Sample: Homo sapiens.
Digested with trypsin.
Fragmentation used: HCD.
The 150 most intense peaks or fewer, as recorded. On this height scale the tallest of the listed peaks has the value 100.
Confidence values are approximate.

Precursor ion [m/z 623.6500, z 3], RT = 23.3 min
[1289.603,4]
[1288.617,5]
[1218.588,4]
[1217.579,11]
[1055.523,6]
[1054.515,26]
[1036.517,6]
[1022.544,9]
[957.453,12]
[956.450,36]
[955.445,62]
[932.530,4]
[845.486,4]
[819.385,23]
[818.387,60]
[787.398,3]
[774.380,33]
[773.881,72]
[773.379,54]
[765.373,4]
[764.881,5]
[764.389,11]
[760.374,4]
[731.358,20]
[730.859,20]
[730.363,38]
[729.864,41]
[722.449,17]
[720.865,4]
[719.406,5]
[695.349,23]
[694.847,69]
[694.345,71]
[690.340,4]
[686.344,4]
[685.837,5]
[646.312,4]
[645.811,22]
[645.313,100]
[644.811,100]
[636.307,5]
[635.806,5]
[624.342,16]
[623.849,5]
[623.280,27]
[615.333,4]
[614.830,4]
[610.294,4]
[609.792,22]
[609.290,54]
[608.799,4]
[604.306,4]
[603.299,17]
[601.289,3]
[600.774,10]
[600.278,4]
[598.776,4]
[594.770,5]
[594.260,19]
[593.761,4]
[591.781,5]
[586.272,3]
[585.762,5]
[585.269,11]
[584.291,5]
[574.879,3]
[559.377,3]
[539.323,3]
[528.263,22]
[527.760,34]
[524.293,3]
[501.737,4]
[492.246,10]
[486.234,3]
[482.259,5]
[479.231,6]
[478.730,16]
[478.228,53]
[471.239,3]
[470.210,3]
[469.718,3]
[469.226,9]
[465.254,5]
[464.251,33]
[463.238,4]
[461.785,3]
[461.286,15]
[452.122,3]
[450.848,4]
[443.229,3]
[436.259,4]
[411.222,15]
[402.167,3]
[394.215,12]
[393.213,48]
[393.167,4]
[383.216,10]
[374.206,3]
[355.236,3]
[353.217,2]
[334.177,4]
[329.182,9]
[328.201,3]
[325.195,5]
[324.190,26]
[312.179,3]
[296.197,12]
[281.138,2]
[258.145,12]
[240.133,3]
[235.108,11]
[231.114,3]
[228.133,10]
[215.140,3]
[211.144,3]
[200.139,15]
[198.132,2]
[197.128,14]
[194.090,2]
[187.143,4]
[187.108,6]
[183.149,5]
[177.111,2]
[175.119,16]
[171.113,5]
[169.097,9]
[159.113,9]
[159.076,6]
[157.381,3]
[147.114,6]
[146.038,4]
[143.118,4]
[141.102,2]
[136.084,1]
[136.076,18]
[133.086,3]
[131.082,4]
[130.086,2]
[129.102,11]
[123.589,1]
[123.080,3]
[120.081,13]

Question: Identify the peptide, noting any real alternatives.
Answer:
* [Gln->pyro-Glu]-QIVSAVAYVHSQGYAHR [near certain]

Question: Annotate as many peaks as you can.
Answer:
| m/z | ion |
|---|---|
| 131.082 | internal SA-CO |
| 136.076 | imm(Y) |
| 143.118 | internal AV-CO |
| 159.076 | internal SA |
| 159.113 | internal VS-CO |
| 169.097 | internal VS-H2O |
| 171.113 | internal AV |
| 175.119 | y1 |
| 187.108 | internal VS |
| 197.128 | a2 |
| 198.132 | a2 isotope |
| 235.108 | internal AY |
| 240.133 | internal VSA-H2O |
| 258.145 | internal VSA |
| 296.197 | a3 |
| 312.179 | y2 |
| 324.190 | b3 |
| 325.195 | b3 isotope |
| 329.182 | internal SAVA |
| 334.177 | internal VAY |
| 383.216 | y3 |
| 393.213 | b4-H2O |
| 394.215 | b4-H2O isotope |
| 411.222 | b4 |
| 464.251 | b5-H2O |
| 465.254 | b5-H2O isotope |
| 469.226 | y8-H2O 2+ |
| 469.718 | y8-NH3 2+ |
| 478.228 | y8 2+ |
| 478.730 | y8 2+ isotope |
| 479.231 | y8 2+ 2nd isotope |
| 482.259 | b5 |
| 527.760 | y9 2+ |
| 528.263 | y4-H2O |
| 600.774 | y10-NH3 2+ |
| 603.299 | y5 |
| 604.306 | y5 isotope |
| 609.290 | y10 2+ |
| 609.792 | y10 2+ isotope |
| 610.294 | y10 2+ 2nd isotope |
| 635.806 | y11-H2O 2+ |
| 636.307 | y11-H2O 2+ isotope |
| 644.811 | y11 2+ |
| 645.313 | y11 2+ isotope |
| 645.811 | y11 2+ 2nd isotope |
| 646.312 | y11 2+ 3rd isotope |
| 685.837 | y12-NH3 2+ |
| 686.344 | y12-NH3 2+ isotope |
| 694.345 | y12 2+ |
| 694.847 | y12 2+ isotope |
| 695.349 | y12 2+ 2nd isotope |
| 720.865 | y13-H2O 2+ |
| 729.864 | y13 2+ |
| 730.363 | y13 2+ isotope |
| 730.859 | y13 2+ 2nd isotope |
| 731.358 | y13 2+ 3rd isotope |
| 773.379 | y14 2+ |
| 773.881 | y14 2+ isotope |
| 774.380 | y14 2+ 2nd isotope |
| 818.387 | y7 |
| 819.385 | y7 isotope |
| 955.445 | y8 |
| 956.450 | y8 isotope |
| 957.453 | y8 2nd isotope |
| 1054.515 | y9 |
| 1055.523 | y9 isotope |
| 1217.579 | y10 |
| 1218.588 | y10 isotope |
| 1288.617 | y11 |

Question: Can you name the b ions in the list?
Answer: b3, b4 and b5.

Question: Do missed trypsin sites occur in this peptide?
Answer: None present.